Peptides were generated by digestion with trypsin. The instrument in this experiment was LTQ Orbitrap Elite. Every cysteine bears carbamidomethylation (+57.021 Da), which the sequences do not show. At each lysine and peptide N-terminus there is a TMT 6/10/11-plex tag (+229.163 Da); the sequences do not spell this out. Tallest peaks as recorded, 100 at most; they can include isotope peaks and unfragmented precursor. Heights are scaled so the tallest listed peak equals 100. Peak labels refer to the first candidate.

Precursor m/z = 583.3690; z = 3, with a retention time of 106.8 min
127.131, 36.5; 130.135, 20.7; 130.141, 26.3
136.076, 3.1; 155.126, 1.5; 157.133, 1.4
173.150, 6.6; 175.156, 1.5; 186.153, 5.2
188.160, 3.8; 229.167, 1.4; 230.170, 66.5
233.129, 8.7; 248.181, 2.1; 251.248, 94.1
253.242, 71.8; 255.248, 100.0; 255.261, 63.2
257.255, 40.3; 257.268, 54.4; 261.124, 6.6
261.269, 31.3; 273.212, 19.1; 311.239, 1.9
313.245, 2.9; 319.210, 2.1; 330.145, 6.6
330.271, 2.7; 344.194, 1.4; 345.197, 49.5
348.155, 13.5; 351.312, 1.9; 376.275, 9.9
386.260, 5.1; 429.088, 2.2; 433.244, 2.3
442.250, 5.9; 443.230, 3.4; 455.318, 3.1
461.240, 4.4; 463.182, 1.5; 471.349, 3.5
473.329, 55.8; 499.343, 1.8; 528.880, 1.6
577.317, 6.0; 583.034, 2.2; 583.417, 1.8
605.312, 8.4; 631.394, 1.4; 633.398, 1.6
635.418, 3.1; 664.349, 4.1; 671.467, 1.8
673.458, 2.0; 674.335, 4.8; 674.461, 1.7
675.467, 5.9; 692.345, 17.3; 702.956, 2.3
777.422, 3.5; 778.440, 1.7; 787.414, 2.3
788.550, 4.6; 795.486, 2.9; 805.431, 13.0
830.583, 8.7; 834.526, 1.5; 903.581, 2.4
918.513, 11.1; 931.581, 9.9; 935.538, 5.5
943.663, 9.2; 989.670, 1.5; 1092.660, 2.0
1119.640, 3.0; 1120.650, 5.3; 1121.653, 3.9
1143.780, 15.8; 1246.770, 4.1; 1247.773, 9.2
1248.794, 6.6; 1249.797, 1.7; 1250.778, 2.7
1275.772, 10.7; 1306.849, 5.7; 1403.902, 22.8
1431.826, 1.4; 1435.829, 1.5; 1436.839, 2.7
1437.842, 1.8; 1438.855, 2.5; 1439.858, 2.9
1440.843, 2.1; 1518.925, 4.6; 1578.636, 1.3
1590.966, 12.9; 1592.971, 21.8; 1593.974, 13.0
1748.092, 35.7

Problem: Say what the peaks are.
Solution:
127.131,tag reporter
130.135,tag reporter
130.141,tag reporter
136.076,imm(Y)
230.170,whole tag
330.145,PYS-H2O internal
345.197,b1
348.155,PYS internal
376.275,y1
442.250,b2
455.318,y2-H2O
461.240,PYSI internal
473.329,y2
528.880,y5^2
577.317,a3
605.312,b3
664.349,a4
671.467,SILK internal
674.335,b4-H2O
692.345,b4
787.414,b5-H2O
805.431,b5
830.583,y3
918.513,b6
931.581,PYSILK internal
943.663,y4
1143.780,y6
1247.773,a7
1275.772,b7
1306.849,y7
1403.902,y8
1748.092,p

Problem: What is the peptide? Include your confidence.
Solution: DPYSILKPK, probability 99%

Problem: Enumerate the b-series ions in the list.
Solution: b1, b2, b3, b4, b5, b6 and b7.

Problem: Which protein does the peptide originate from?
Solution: Cytochrome c oxidase subunit 5B, mitochondrial (A0A3Q2CEI9), residues 57 to 65.

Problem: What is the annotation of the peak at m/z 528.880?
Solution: m/z 528.880 is y5^2: the last 5 residues (ILKPK), charge 2+.